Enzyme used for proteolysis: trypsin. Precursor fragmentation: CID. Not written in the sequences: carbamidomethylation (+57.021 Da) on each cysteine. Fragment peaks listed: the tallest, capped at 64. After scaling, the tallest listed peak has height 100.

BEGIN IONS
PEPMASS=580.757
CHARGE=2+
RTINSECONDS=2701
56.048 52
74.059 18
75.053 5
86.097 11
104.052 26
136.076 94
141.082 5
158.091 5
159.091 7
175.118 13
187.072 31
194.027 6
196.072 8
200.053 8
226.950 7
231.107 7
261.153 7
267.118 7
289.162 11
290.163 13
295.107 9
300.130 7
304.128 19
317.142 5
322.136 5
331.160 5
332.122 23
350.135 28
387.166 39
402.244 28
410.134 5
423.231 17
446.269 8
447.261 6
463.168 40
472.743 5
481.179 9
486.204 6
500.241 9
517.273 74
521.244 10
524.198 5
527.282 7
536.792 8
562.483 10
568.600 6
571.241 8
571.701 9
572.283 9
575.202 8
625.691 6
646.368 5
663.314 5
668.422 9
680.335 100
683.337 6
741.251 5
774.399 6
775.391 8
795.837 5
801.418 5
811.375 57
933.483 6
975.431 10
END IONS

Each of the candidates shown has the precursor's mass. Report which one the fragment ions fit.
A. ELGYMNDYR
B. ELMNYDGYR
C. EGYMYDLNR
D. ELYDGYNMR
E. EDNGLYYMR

C, EGYMYDLNR. Matched b and y fragment ions: 1 for A, 1 for B, 9 for C, 1 for D and 1 for E.

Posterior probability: 99%
Fragment ions: y5 at 680.34, immonium Y at 136.08, y4 at 517.27, y6 at 811.38, b4-H2O at 463.17, b2 at 187.07, y3 at 402.24, b3 at 350.14, immonium M at 104.05, b3-H2O at 332.12, y1 at 175.12, y2 at 289.16, immonium L/I at 86.10, y4-NH3 at 500.24, b4 at 481.18, b6-H2O at 741.25, y5-NH3 at 663.31, y1-NH3 at 158.09, a3 at 322.14